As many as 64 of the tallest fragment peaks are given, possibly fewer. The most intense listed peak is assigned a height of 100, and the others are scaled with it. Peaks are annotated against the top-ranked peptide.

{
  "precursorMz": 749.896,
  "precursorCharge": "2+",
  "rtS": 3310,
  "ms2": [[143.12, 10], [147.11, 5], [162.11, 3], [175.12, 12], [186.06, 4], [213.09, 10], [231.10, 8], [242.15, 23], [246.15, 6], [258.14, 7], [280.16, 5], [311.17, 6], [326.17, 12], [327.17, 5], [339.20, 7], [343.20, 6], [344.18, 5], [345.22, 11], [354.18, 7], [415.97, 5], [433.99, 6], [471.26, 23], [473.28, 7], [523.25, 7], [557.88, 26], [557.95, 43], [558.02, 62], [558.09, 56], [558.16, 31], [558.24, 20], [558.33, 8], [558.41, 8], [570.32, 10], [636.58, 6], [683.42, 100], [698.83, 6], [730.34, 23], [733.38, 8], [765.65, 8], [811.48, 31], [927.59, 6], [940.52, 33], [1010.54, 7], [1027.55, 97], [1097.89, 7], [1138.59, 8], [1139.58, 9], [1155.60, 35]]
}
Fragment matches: y1 175.12 | b2-H2O 213.09 | b2 231.10 | int LQ 242.15 | y2 246.15 | b3-H2O 326.17 | int QPL 339.20 | int TLQ 343.20 | b3 344.18 | y3 345.22 | y4 473.28 | y6 683.42 | y7 811.48 | y8 940.52 | y9 1027.55 | y10-NH3 1138.59 | y10 1155.60
Possible sequences:
#1 Q(deam)TLQSEQPLQVAR | secure
Theoretical neutral mass: 1497.7787 Da; Share of listed intensity explained: 48%; From protein: 26S proteasome regulatory subunit 7 (PSMC2, P35998)

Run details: The biological source of the sample is Homo sapiens. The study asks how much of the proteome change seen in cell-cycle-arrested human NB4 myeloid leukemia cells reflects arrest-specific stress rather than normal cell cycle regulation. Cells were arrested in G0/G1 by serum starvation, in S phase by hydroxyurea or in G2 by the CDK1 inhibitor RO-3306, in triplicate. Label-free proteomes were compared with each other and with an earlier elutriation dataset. The enzyme used for digestion was trypsin. Tandem mass spectra were obtained by HCD.